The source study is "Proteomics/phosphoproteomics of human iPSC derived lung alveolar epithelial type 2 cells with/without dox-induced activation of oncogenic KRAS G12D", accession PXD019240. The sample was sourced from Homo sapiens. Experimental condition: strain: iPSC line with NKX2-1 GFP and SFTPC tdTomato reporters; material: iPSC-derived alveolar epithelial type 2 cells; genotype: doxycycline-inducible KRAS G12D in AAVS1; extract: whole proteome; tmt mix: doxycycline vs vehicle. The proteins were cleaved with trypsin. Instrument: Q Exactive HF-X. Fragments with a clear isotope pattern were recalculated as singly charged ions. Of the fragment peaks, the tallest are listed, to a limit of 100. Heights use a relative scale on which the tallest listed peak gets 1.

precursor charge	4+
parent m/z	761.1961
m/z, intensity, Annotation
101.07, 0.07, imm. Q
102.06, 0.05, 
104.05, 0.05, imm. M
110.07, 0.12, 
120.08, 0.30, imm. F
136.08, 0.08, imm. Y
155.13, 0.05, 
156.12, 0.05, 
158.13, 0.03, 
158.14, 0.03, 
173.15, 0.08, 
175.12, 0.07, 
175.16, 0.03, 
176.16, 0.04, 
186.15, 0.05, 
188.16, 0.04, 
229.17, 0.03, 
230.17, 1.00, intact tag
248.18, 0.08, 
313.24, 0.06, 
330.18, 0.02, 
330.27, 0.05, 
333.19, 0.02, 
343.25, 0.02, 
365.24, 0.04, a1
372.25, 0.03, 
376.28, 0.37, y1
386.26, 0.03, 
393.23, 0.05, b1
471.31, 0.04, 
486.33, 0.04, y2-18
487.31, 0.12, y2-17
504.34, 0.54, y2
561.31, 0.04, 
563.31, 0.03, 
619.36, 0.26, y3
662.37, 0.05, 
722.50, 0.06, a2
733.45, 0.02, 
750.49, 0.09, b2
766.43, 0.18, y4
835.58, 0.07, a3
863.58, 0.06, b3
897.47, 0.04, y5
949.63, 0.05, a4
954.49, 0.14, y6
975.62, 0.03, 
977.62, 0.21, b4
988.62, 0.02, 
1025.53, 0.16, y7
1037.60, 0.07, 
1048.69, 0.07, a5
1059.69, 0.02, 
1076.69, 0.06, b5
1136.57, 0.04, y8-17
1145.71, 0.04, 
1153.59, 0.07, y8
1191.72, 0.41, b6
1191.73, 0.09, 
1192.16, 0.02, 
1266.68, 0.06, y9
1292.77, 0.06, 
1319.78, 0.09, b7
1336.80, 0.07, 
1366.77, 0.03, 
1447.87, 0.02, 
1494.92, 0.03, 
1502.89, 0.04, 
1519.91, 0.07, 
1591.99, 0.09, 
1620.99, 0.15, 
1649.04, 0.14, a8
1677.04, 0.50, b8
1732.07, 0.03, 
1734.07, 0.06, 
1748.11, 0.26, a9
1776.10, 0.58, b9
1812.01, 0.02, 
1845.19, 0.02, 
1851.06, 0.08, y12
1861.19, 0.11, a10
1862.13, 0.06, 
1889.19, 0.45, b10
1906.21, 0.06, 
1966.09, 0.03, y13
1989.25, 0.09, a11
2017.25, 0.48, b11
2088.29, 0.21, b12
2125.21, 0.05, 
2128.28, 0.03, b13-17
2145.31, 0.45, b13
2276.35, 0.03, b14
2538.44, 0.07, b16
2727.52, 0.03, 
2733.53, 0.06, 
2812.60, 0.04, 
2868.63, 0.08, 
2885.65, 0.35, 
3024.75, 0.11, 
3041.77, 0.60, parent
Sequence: [+229.1629]-YK[+229.1629]LNVDQK[+229.1629]VIQAGMFDQK[+229.1629], 99%
Modified residues: a TMT 6/10/11-plex tag on the N-terminus, a TMT 6/10/11-plex tag on K2, a TMT 6/10/11-plex tag on K8 and a TMT 6/10/11-plex tag on K18; Molecular formula: C127[13C]16H233N29[15N]4O36S; Calculated mass: 3040.7555 Da; Error: -0.1 ppm; Share of listed intensity explained: 75%; Bond coverage: 17 of 17; Observed mass: 3040.755 Da; Order taken from the database: none